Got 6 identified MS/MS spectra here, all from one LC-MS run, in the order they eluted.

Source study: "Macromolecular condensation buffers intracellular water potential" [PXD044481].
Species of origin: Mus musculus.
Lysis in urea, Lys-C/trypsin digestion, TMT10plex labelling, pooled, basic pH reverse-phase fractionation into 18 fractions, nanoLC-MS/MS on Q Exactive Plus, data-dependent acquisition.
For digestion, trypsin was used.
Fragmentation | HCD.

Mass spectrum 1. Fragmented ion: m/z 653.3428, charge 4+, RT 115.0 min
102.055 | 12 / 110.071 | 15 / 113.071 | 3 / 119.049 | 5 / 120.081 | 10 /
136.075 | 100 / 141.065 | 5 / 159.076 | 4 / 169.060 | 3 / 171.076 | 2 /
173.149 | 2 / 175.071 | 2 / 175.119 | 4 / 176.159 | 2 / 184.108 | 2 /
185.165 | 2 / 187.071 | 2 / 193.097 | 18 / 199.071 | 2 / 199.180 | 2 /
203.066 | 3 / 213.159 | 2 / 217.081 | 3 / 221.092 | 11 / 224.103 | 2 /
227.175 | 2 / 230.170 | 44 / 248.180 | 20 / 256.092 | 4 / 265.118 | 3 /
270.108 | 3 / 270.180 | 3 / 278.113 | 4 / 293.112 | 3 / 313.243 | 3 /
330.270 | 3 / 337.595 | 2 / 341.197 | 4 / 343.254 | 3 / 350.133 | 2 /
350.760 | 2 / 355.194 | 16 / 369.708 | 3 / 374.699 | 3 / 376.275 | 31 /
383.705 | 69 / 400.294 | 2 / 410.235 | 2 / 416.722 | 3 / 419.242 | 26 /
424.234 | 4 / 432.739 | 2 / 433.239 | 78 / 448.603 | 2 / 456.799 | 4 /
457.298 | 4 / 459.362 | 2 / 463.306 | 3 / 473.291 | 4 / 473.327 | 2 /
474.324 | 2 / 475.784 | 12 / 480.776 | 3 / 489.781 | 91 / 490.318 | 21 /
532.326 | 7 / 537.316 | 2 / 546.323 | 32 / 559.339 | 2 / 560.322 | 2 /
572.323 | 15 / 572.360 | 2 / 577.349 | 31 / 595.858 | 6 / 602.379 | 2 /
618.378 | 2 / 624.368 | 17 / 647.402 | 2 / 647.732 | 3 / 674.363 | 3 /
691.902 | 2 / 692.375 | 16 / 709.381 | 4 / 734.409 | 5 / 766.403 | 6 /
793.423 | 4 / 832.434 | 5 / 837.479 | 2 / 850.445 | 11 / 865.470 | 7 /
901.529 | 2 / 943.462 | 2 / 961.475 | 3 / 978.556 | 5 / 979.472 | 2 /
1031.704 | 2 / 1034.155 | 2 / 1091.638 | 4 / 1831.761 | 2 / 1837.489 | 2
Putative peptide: [TMT6plex]-NLDHGVLLVGYGYEGTDSNK[TMT6plex] selected as M+1
Certainty: very strong
Fragment ions:
  136.075 Y immonium
  489.781 b7(2+)
  433.239 b6(2+)
  383.705 b5(2+)
  230.170 cleaved tag
  546.323 b8(2+)
  577.349 y3
  376.275 y1
  490.318 y2
  193.097 int. GY-CO
  624.368 b10(2+)
  355.194 b4(2+)
  692.375 y4
  572.323 b3
  110.071 H immonium
  102.055 E immonium
  850.445 y6
  221.092 int. GY
  865.470 b6
  595.858 b9(2+)
  766.403 b5
  978.556 b7
  832.434 y6-H2O
  141.065 int. GT-H2O
  734.409 b12(2+)
  473.291 y2-NH3
  278.113 int. GYG
  709.381 b4
  457.298 b2
  1091.638 b8
  424.234 b6-H2O(2+)
  159.076 int. GT
  793.423 y5
  169.060 int. EG-H2O
  217.081 int. TD
  265.118 int. YE-CO
  293.112 int. YE
  480.776 b7-H2O(2+)
  374.699 b5-H2O(2+)
  416.722 y6-H2O(2+)
  270.180 int. GVL
  203.066 int. DS
  961.475 y7-H2O
  674.363 y4-H2O
  185.165 int. VL-CO
  175.071 int. DS-CO
  560.322 y3-NH3
  350.133 int. GYE
  199.180 int. LL-CO
  227.175 int. LL
  199.071 int. TD-H2O
  559.339 y3-H2O
  837.479 a6
  187.071 int. EG
  213.159 int. VL
  537.316 b8-H2O(2+)

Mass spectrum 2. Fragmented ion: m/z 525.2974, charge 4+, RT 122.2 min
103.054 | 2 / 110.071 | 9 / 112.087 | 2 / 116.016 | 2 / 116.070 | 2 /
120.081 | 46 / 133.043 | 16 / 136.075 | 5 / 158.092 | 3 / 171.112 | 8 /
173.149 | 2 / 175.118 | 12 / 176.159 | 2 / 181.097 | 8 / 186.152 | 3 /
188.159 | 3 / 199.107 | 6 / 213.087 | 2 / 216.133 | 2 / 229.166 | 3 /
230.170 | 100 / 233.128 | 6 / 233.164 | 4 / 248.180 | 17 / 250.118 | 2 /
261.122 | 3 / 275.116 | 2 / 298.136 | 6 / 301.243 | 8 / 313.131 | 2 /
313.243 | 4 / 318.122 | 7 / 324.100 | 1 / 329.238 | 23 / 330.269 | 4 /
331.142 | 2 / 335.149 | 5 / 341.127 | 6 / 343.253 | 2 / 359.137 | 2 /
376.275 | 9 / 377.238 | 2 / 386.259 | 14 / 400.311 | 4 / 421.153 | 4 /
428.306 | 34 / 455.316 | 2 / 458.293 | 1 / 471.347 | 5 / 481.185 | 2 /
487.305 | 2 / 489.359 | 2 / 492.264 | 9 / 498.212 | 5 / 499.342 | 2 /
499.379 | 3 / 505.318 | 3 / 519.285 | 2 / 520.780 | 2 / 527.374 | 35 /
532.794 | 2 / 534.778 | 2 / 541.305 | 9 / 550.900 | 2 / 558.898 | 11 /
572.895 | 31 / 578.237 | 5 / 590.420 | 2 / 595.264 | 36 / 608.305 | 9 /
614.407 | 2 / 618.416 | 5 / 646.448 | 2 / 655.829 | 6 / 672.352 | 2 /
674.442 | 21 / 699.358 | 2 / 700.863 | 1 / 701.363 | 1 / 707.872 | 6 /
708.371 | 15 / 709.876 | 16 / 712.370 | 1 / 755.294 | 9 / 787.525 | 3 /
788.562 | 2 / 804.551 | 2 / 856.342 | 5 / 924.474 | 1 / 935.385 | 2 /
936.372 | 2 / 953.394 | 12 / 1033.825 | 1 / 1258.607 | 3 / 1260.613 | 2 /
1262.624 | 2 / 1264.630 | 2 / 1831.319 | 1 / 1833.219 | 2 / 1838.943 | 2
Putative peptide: [TMT6plex]-VVVFIK[TMT6plex]PTC[Carbamidomethyl]PYC[Carbamidomethyl]R selected as M+1
Certainty: very strong
Fragment ions:
  230.170 cleaved tag
  120.081 F immonium
  595.264 y4
  527.374 b3
  428.306 b2
  572.895 b6(2+)
  329.238 b1
  674.442 b4
  133.043 C(cam) immonium
  175.118 y1
  953.394 y7
  755.294 y5
  181.097 int. PT-H2O
  301.243 a1
  171.112 int. PT-CO
  318.122 y2-NH3
  341.127 int. PTC[Carbamidomethyl]-H2O
  233.128 int. PY-CO
  199.107 int. PT
  655.829 y8(2+)
  298.136 y4(2+)
  498.212 y3
  578.237 y4-NH3
  856.342 y6
  618.416 int. FIK[TMT6plex]
  136.075 Y immonium
  471.347 int. IK[TMT6plex]
  335.149 y2
  421.153 int. C[Carbamidomethyl]PY
  400.311 a2
  787.525 b5
  261.122 int. PY
  499.379 a3
  158.092 y1-NH3
  112.087 R-NH3 immonium
  646.448 a4
  481.185 y3-NH3
  455.316 int. K[TMT6plex]P
  935.385 y7-H2O
  936.372 y7-NH3
  359.137 int. PTC[Carbamidomethyl]
  712.370 y9(2+)
  324.100 int. YC[Carbamidomethyl]

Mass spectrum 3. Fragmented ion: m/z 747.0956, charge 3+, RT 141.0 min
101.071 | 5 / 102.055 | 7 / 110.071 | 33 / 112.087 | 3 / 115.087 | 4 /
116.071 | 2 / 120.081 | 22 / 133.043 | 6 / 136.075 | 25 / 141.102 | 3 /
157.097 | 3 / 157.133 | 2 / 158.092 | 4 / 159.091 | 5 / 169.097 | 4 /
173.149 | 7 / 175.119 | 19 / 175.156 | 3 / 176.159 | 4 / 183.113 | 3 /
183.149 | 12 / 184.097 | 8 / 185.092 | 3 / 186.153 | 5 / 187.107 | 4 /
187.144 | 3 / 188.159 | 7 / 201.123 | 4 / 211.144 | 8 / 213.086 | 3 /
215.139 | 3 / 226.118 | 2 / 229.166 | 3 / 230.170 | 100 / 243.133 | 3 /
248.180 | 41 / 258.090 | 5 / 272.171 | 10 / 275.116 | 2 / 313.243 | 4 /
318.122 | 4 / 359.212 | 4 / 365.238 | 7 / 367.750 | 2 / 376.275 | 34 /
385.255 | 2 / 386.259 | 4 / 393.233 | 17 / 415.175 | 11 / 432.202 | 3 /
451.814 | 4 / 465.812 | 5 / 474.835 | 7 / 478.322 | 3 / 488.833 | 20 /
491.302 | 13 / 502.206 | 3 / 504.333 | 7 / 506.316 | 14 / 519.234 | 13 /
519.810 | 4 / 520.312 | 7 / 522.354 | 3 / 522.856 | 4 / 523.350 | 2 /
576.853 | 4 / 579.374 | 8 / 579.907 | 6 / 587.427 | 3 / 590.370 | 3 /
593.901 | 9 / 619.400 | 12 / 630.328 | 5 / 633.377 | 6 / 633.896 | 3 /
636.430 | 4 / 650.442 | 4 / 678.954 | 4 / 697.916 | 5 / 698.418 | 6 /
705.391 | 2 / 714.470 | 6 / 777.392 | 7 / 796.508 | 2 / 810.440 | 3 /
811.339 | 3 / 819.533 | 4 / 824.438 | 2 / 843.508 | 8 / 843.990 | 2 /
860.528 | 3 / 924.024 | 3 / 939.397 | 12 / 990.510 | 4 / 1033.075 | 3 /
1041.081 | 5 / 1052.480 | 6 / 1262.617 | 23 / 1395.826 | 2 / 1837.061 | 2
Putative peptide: [TMT6plex]-YLLK[TMT6plex]PLIGAYESPC[Carbamidomethyl]R selected as M+1
Certainty: very strong
Fragment ions:
  230.170 cleaved tag
  136.075 Y immonium
  1262.617 y11
  488.833 b4(2+)
  175.119 y1
  393.233 b1
  506.316 b2
  519.234 y4
  939.397 y8
  619.400 b3
  415.175 y3-NH3
  593.901 b6(2+)
  102.055 E immonium
  365.238 a1
  714.470 b9(2+)
  1052.480 y9
  133.043 C(cam) immonium
  678.954 b8(2+)
  158.092 y1-NH3
  650.442 b7(2+)
  318.122 y2-NH3
  112.087 R-NH3 immonium
  860.528 b11(2+)
  432.202 y3
  502.206 y4-NH3
  810.440 y12(2+)
  478.322 a2
  811.339 y6

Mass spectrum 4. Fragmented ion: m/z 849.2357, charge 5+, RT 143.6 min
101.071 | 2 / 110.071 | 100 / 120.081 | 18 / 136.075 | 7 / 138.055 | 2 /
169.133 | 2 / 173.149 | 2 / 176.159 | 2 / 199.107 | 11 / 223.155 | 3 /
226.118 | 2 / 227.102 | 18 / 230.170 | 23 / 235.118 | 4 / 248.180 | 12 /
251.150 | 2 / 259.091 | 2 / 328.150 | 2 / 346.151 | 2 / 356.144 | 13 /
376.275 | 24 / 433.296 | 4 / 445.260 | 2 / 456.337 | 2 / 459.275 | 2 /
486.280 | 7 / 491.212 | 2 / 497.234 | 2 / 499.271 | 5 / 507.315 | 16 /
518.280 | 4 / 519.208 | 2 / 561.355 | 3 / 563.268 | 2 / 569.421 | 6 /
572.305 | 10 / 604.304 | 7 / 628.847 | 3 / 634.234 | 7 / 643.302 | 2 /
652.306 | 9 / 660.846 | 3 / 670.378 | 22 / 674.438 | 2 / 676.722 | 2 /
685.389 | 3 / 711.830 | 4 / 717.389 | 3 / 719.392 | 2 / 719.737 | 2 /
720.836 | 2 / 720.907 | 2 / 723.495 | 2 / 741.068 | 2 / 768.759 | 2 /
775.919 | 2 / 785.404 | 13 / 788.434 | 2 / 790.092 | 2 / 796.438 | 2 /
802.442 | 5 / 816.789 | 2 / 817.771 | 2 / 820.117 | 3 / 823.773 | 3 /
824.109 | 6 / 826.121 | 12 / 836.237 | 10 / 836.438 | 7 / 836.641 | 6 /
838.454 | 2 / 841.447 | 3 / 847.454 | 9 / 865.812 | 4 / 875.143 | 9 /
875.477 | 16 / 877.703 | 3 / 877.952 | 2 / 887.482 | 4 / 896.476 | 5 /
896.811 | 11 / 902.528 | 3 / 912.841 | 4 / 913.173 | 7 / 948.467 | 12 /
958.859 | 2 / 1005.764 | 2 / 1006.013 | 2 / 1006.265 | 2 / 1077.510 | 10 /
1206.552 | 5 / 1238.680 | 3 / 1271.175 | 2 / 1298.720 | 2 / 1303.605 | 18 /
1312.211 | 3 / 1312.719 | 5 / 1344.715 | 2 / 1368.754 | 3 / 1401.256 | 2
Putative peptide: [TMT6plex]-M[Oxidation]ADK[TMT6plex]DGDLIATK[TMT6plex]EEFTAFLHPEEYDYMK[TMT6plex] selected as M+2
Certainty: very strong
Fragment ions:
  110.071 H immonium
  376.275 y1
  230.170 cleaved tag
  670.378 y3
  227.102 int. PE
  120.081 F immonium
  1303.605 y8
  507.315 y2
  356.144 int. PEE
  785.404 y4
  948.467 y5
  199.107 int. PE-CO
  896.811 b18(3+)+i
  1077.510 y6
  847.454 b17(3+)
  652.306 y8(2+)
  604.304 b7(2+)
  634.234 int. PEEYD
  136.075 Y immonium
  824.109 b16(3+)+i
  896.476 b18(3+)
  499.271 b3-CH4SO
  1206.552 y7
  518.280 b5(2+)
  235.118 int. HP
  711.830 y9-H2O(2+)
  823.773 b16(3+)
  660.846 b8(2+)
  223.155 int. LH-CO
  717.389 b9(2+)
  741.068 b14(3+)
  519.208 int. PEEY
  720.836 y9(2+)
  790.092 b15(3+)
  259.091 int. EE
  251.150 int. LH
  563.268 b3
  643.302 y8-H2O(2+)

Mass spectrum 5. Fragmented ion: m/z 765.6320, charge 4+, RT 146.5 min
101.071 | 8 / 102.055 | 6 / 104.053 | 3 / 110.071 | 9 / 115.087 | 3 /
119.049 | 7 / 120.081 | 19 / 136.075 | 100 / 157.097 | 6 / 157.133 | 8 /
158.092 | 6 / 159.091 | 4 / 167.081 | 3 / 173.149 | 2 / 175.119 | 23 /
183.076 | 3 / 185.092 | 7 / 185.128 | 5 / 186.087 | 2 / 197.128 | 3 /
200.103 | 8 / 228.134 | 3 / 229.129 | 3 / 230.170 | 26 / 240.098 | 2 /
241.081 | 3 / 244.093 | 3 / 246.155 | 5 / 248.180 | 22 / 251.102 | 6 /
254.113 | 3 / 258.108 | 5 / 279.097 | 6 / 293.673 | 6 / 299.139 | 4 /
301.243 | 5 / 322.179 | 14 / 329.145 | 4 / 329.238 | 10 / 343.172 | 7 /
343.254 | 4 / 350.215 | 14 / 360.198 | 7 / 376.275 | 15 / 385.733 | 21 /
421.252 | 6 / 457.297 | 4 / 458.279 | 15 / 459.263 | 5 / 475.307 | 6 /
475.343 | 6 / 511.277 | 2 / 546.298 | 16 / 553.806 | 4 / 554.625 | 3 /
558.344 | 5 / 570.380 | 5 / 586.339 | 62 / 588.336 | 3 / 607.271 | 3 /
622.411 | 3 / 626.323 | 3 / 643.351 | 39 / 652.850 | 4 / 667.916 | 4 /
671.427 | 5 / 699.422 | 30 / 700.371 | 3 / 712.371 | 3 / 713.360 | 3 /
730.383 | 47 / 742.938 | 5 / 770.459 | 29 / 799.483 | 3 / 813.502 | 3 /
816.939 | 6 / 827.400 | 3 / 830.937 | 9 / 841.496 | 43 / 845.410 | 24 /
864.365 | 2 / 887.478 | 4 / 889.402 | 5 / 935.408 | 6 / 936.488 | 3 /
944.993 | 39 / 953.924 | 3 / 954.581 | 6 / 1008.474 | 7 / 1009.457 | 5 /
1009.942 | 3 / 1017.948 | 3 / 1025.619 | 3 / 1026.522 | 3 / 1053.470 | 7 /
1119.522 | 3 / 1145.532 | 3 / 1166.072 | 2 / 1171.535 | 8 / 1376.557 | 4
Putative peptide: [TMT6plex]-VEQIAAIAQELNELDYYDSPSVNAR and a sodium ion in place of a proton (+21.982 Da), position not fixed by the fragments
Certainty: strong
Fragment ions:
  136.075 Y immonium
  586.339 b3
  730.383 y7
  841.496 b6
  643.351 y6
  699.422 b4
  770.459 b5
  230.170 cleaved tag
  845.410 y8
  175.119 y1
  546.298 y5
  458.279 b2
  322.179 y6(2+)
  329.238 b1
  200.103 int. AQ
  1171.535 y10
  157.133 int. IA-CO
  101.071 Q immonium
  185.092 int. SP
  1008.474 y9
  360.198 y3
  343.172 y3-NH3
  1053.470 y18(2+)
  954.581 b7
  102.055 E immonium
  157.097 int. SP-CO
  158.092 y1-NH3
  251.102 int. DY-CO
  279.097 int. DY
  459.263 y4
  558.344 a3
  301.243 a1
  185.128 int. IA
  258.108 int. EQ
  246.155 y2
  671.427 a4
  889.402 y15(2+)
  329.145 int. AQE
  1025.619 b8
  1017.948 y17(2+)
  167.081 int. SP-H2O
  712.371 y7-H2O
  626.323 y6-NH3
  228.134 int. LN
  813.502 a6
  827.400 y8-H2O
  1145.532 y20(2+)
  713.360 y7-NH3
  229.129 y2-NH3
  953.924 y16(2+)
  240.098 int. EQ-H2O
  186.087 int. NA

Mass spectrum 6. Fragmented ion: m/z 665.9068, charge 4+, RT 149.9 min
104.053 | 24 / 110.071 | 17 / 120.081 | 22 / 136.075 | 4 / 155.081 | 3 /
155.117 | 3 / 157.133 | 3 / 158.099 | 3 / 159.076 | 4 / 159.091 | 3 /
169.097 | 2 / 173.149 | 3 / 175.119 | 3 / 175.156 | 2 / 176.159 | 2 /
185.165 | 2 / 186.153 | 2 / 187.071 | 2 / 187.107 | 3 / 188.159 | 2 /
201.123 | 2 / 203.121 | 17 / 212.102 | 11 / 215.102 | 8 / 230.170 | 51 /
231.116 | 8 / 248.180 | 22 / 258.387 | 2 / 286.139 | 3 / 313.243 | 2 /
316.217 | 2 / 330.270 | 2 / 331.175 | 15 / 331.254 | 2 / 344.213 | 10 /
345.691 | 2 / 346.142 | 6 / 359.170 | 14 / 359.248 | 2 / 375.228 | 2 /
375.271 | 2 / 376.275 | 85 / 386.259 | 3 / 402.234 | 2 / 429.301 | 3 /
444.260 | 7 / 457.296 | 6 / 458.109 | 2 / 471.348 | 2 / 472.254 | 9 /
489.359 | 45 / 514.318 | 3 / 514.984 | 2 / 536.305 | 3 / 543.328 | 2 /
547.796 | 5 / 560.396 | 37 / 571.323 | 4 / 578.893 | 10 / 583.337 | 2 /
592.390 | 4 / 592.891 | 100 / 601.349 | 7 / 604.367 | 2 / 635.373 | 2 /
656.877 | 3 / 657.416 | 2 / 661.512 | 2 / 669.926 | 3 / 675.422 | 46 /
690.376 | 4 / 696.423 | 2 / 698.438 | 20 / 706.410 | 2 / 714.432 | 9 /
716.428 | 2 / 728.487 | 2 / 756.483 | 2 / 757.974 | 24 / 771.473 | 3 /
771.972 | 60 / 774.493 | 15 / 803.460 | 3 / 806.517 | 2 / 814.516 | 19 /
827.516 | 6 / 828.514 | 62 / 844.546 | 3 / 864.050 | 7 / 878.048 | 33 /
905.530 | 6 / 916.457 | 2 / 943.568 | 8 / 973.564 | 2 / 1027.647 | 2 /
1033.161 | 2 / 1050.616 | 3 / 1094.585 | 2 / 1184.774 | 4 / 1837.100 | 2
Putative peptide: [TMT6plex]-NLGSLLK[TMT6plex]PGGFLVMVDALK[TMT6plex] selected as M+1
Certainty: very strong
Fragment ions:
  592.891 b7(2+)
  376.275 y1
  828.514 b12(2+)
  771.972 b11(2+)
  230.170 cleaved tag
  675.422 y4
  489.359 y2
  560.396 y3
  878.048 b13(2+)
  104.053 M immonium
  120.081 F immonium
  698.438 b10(2+)
  203.121 int. VM-CO
  774.493 y5
  359.170 int. PGGF
  212.102 int. PGG
  344.213 b1
  472.254 int. PGGFL
  714.432 b5
  215.102 int. VD
  943.568 b14(2+)
  231.116 int. VM
  601.349 b4
  444.260 y6-H2O(2+)
  346.142 int. MVD
  905.530 y6
  457.296 b2
  827.516 b6
  571.323 int. PGGFLV
  1184.774 b7
  159.076 int. DA-CO
  286.139 int. VDA
  155.081 int. PG
  514.318 b3
  187.107 int. VD-CO
  1050.616 b16(2+)
  429.301 a2
  669.926 b9(2+)
  187.071 int. DA
  471.348 y2-H2O
  359.248 y1-NH3
  756.483 y5-H2O
  201.123 int. SL
  583.337 b4-H2O
  657.416 y4-H2O
  316.217 a1
  696.423 b5-H2O